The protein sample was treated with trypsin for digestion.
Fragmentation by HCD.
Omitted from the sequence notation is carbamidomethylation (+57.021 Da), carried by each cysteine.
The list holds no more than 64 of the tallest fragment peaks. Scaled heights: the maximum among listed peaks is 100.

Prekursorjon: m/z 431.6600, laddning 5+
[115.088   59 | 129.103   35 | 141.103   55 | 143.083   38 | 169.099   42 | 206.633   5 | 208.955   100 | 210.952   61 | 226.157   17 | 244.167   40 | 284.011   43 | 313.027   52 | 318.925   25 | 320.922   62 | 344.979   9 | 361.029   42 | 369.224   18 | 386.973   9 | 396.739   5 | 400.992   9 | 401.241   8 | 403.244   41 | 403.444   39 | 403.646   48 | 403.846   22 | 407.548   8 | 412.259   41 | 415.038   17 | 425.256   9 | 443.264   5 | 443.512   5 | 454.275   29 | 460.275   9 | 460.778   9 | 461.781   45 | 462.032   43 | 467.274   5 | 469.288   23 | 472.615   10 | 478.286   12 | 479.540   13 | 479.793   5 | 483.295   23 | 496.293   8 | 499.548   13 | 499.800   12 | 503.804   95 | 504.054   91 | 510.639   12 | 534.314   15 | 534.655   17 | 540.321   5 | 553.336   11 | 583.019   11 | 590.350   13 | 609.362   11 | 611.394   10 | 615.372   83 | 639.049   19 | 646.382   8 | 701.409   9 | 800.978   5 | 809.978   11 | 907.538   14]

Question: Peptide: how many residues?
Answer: Length: 22 residues.

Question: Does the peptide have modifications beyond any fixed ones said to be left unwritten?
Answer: None.

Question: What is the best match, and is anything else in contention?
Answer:
1) AAPAPKAQKGQKAPAQKAPAPK	0.99

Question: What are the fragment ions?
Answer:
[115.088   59 [a2] | 129.103   35 [y1-H2O] | 141.103   55 [?] | 143.083   38 [b2] | 169.099   42 [?] | 206.633   5 [y4++] | 208.955   100 [?] | 210.952   61 [?] | 226.157   17 [y2-H2O] | 244.167   40 [y2] | 284.011   43 [?] | 313.027   52 [?] | 318.925   25 [?] | 320.922   62 [?] | 344.979   9 [?] | 361.029   42 [?] | 369.224   18 [?] | 386.973   9 [?] | 396.739   5 [?] | 400.992   9 [?] | 401.241   8 [?] | 403.244   41 [y20^5] | 403.444   39 [y20^5 isotope] | 403.646   48 [y20^5 2nd isotope] | 403.846   22 [y20^5 3rd isotope] | 407.548   8 [?] | 412.259   41 [y4] | 415.038   17 [?] | 425.256   9 [internal PKAQ] | 443.264   5 [?] | 443.512   5 [?] | 454.275   29 [y9++] | 460.275   9 [?] | 460.778   9 [b10++] | 461.781   45 [?] | 462.032   43 [?] | 467.274   5 [?] | 469.288   23 [?] | 472.615   10 [b15+++] | 478.286   12 [?] | 479.540   13 [?] | 479.793   5 [?] | 483.295   23 [y5] | 496.293   8 [internal PAQKA] | 499.548   13 [?] | 499.800   12 [?] | 503.804   95 [?] | 504.054   91 [?] | 510.639   12 [?] | 534.314   15 [?] | 534.655   17 [?] | 540.321   5 [y16+++] | 553.336   11 [?] | 583.019   11 [y17+++] | 590.350   13 [?] | 609.362   11 [y12-NH3++] | 611.394   10 [y6] | 615.372   83 [y18+++] | 639.049   19 [y19+++] | 646.382   8 [y13++] | 701.409   9 [?] | 800.978   5 [?] | 809.978   11 [y16++] | 907.538   14 [y9]]